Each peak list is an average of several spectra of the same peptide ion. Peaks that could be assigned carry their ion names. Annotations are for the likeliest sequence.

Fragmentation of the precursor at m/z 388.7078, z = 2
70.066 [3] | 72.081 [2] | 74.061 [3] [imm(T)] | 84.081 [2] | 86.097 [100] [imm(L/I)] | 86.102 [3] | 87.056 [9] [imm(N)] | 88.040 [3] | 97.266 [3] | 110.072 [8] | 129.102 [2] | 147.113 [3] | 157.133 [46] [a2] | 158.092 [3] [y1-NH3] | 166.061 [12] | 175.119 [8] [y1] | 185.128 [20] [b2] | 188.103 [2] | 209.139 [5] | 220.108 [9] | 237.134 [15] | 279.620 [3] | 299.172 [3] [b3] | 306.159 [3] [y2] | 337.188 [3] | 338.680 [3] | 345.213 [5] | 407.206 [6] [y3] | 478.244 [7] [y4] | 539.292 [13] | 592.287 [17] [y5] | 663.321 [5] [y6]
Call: LANATMR
Match confidence: 0.99
Modifications: none | Elemental formula: C31H57N11O10S | Theoretical neutral mass: 775.4011 Da | Protein's organism: Escherichia coli

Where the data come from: The sample was prepared from Escherichia coli. Frag. method: HCD.